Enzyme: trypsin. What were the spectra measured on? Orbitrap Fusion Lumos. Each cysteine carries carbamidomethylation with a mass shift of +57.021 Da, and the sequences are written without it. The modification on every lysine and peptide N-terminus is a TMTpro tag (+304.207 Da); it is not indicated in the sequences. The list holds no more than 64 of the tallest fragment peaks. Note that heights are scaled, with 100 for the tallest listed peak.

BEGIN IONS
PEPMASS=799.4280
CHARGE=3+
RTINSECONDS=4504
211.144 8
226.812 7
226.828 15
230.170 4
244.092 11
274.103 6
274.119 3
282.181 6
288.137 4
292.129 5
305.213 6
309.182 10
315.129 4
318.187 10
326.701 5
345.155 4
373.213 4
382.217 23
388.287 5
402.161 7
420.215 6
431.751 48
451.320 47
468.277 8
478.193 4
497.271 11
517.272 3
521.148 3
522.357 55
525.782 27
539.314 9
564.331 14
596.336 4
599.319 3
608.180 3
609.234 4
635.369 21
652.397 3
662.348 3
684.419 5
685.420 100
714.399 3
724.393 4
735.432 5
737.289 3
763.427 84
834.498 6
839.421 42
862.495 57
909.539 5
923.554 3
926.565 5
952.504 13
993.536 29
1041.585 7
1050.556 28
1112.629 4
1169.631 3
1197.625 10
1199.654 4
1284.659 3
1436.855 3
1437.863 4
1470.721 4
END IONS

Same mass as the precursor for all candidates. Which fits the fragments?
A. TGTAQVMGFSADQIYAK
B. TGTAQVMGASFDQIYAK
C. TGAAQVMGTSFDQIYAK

(A)
Per candidate, the matched b and y ions number 16 for A, 12 for B and 6 for C.

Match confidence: almost certain, 99%
Annotated peaks: 244.092 DQ internal | 274.103 SAD internal | 274.119 GFS-H2O internal | 288.137 VMG internal | 292.129 GFS internal | 305.213 tag ion | 315.129 ADQ internal | 402.161 SADQ internal | 451.320 y1 | 522.357 y2 | 564.331 b3 | 635.369 b4 | 685.420 y3 | 735.432 a5 | 763.427 b5 | 834.498 a6 | 862.495 b6 | 909.539 y5-NH3 | 926.565 y5 | 993.536 b7 | 1041.585 y6 | 1050.556 b8 | 1112.629 y7 | 1169.631 a9 | 1197.625 b9 | 1199.654 y8 | 1284.659 b10 | 1470.721 b12